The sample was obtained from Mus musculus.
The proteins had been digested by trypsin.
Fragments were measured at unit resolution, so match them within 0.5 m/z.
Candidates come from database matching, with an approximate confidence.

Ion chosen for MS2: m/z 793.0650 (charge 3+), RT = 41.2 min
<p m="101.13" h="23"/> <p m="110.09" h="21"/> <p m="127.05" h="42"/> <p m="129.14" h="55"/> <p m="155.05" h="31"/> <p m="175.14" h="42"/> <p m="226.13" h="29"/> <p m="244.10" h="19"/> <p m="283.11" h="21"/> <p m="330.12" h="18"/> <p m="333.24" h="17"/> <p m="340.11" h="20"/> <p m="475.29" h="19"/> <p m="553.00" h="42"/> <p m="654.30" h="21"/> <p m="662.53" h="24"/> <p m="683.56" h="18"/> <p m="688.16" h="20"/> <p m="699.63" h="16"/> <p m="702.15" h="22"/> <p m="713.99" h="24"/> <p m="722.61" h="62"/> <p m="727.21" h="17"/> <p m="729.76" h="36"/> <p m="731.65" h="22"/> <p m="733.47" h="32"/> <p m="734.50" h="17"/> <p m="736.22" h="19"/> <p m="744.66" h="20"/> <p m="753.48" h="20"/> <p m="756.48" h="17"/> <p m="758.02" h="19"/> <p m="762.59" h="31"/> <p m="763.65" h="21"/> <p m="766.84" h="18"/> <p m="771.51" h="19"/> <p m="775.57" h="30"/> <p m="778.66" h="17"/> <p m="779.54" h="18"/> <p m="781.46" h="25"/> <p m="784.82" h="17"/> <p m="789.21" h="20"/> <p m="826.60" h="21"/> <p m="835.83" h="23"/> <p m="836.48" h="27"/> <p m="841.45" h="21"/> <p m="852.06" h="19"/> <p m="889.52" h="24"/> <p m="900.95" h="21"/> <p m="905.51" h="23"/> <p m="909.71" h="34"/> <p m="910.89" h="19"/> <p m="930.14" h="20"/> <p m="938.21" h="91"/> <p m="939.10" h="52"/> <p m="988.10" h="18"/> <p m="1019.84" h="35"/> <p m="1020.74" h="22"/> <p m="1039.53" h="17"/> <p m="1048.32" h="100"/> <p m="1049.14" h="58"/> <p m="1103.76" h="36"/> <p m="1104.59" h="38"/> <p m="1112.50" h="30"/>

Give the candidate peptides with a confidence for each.
GPQGYGFNLHSDKSRPGQYIR (99%)

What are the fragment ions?
y18(2+) at 1048.32; y16(2+) at 938.21; y12(2+) at 722.61; a2 at 127.05; y1 at 175.14; y9(2+) at 553.00; y9 at 1104.59; y17(2+) at 1019.84; y15(2+) at 909.71; y6 at 733.47; b2 at 155.05; y19(2+) at 1112.50; y3(2+) at 226.13; y7 at 889.52; y14(2+) at 835.83; imm. H at 110.09; b3 at 283.11; b4 at 340.11; a5 at 475.29; y6 M+1 at 734.50